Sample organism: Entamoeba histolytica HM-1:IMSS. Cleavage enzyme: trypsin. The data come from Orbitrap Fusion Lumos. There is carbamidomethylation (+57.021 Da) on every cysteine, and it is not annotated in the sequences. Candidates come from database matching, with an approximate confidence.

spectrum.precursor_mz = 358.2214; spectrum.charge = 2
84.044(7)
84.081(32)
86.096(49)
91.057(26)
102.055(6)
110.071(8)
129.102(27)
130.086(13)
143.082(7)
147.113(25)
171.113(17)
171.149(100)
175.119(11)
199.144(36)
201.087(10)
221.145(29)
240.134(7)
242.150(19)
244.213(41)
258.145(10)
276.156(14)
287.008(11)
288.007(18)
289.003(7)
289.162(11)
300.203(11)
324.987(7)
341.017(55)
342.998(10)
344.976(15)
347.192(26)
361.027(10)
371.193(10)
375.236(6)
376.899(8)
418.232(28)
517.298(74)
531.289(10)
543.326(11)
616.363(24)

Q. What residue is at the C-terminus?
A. Lysine (K)

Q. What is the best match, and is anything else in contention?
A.
#1 VVVAAEK 99%

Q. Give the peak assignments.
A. y1 at 147.113, y2 at 276.156, y3 at 347.192, y4 at 418.232, y5 at 517.298, y6 at 616.363, b2 at 199.144, y1-H2O at 129.102, y1-NH3 at 130.086, y2-H2O at 258.145, a2 at 171.149, int. AA at 143.082, int. VA at 171.113, int. AE at 201.087, int. VAA at 242.150, int. VAAE at 371.193, imm. E-H2O at 84.044, imm. K-NH3 at 84.081, imm. E at 102.055

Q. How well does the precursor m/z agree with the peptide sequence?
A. The error is +0.9 ppm relative to the theoretical m/z of 358.2211.

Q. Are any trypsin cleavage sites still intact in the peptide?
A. None were missed.